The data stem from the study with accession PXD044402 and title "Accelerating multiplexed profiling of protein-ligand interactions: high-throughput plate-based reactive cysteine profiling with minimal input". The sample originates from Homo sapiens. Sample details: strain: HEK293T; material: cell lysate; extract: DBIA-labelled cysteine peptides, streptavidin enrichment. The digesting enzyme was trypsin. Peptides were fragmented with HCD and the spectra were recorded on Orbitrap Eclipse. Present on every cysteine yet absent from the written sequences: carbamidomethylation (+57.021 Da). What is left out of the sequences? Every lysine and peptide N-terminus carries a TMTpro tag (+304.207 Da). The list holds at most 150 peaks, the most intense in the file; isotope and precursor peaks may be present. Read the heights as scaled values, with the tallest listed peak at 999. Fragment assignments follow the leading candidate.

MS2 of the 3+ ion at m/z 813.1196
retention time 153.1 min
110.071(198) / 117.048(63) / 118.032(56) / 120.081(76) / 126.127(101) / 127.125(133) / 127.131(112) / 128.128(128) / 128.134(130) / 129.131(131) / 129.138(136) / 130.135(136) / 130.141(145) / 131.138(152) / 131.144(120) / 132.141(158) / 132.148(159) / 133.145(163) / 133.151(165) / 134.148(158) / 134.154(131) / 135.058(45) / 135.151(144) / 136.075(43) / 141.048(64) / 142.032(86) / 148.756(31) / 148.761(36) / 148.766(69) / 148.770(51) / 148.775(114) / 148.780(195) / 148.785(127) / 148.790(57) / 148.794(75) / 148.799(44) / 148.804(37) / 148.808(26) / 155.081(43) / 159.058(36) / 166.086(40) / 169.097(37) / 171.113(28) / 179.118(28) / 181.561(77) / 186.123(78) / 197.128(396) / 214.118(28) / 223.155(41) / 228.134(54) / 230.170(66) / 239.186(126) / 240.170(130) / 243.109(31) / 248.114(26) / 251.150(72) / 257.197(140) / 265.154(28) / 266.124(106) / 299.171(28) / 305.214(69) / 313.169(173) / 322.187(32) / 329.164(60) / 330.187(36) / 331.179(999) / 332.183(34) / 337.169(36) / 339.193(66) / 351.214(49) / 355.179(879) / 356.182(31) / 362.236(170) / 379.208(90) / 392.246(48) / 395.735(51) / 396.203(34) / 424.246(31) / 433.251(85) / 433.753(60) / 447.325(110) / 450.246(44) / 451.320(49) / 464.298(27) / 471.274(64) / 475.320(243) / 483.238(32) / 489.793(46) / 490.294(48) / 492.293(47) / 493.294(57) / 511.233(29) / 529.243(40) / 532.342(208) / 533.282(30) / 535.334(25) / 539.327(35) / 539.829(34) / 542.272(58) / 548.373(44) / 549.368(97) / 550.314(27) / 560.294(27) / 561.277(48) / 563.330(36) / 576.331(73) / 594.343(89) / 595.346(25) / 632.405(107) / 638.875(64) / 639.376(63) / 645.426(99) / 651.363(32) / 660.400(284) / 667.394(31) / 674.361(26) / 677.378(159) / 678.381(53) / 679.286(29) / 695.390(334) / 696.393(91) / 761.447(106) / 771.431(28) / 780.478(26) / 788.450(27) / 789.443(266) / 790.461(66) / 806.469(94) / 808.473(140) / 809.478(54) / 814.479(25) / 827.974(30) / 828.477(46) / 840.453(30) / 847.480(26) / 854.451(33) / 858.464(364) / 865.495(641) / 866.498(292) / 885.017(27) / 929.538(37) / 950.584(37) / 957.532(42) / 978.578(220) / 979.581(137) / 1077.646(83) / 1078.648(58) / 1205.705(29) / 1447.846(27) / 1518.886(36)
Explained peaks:
y1 +F 166.086
y2 +V 265.154
b1 +S 392.246
b2 +T 493.294
b3 +T 594.343
b4 +T 695.390
b5 +I 808.473
b6 +G 865.495
b7 +L 978.578
b8 +V 1077.646
b9 +Q 1205.705
b14^2+ 827.974
b3-H2O 576.331
b4-H2O 677.378
b5-H2O 790.461
b6-H2O 847.480
b16-NH3^2+ 957.532
a4 667.394
a5 780.478
a7 950.584
internal-GAH 266.124
internal-VQA 299.171
internal-AHL 322.187
internal-LGAH 379.208
internal-HLYQ 542.272
immonium H 110.071
immonium F 120.081
immonium Y 136.075
tag ion 305.214
reporter ion 126.127
reporter ion 127.125
reporter ion 127.131
reporter ion 128.128
reporter ion 128.134
reporter ion 129.131
reporter ion 129.138
reporter ion 130.135
reporter ion 130.141
reporter ion 131.138
reporter ion 131.144
reporter ion 132.141
reporter ion 132.148
reporter ion 133.145
reporter ion 133.151
reporter ion 134.148
reporter ion 134.154
reporter ion 135.151
b3 iso1 595.346
b4-H2O iso1 678.381
b4 iso1 696.393
b5 iso1 809.478
b14^2+ iso1 828.477
b6 iso1 866.498
b7 iso1 979.581
b8 iso1 1078.648
Putative peptide: STTTIGLVQALGAHLYQNVF
Certainty: 0.99
Alternatives: -
Chemical formula: C105[13C]7H178N26[15N]2O32 | Monoisotopic mass: 2436.3337 Da | Precursor error: +1.3 ppm | Explained intensity: 42% | Backbone bonds with an ion: 12 of 19 | Protein: C-1-tetrahydrofolate synthase, cytoplasmic (MTHFD1, P11586) | Position in protein: 387-406 | Protein's organism: Homo sapiens | Measured neutral mass: 2436.337 Da | Peptide ends: one end was not made by the enzyme | Order taken from the database: A10-H14, L15-N18